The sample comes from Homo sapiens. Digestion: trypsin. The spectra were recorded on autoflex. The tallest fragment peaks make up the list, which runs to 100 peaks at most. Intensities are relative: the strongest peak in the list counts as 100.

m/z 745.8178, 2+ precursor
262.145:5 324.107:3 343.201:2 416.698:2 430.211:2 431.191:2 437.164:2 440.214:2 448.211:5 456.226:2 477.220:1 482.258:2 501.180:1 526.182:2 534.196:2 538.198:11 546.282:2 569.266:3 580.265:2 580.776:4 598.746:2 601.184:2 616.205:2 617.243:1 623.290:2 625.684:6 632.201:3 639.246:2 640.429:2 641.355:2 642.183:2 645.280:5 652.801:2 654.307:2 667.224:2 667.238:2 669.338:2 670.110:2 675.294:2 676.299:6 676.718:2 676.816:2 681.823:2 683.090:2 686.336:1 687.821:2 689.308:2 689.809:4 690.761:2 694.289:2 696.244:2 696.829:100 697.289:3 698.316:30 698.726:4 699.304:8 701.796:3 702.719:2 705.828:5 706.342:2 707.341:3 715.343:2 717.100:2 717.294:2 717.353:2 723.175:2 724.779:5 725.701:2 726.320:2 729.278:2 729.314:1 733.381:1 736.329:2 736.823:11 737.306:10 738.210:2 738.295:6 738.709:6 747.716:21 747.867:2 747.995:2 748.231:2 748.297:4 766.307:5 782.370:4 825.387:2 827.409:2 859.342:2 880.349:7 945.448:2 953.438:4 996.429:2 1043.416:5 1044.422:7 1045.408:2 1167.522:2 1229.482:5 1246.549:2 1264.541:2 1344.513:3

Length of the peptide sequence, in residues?
Peptide length = 11 residues.

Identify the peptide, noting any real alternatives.
RS[Phospho]VDEVNYWDK
Probability correct: 99%

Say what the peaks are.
{"262.145": "y2", "448.211": "y3", "953.438": "y7", "477.220": "y7²⁺", "1167.522": "y9", "324.107": "b2", "538.198": "b4", "667.238": "b5", "766.307": "b6", "880.349": "b7", "1043.416": "b8", "1229.482": "b9", "1344.513": "b10", "430.211": "y3-H2O", "431.191": "y3-NH3", "440.214": "b4-H3PO4", "569.266": "b5-H3PO4", "748.297": "b6-H2O", "782.370": "b7-H3PO4", "945.448": "b8-H3PO4", "1246.549": "b10-H3PO4", "639.246": "a5", "696.829": "precursor-H3PO4²⁺", "736.823": "precursor-H2O²⁺", "737.306": "precursor-NH3²⁺"}

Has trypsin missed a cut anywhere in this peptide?
The peptide has 1, after R1.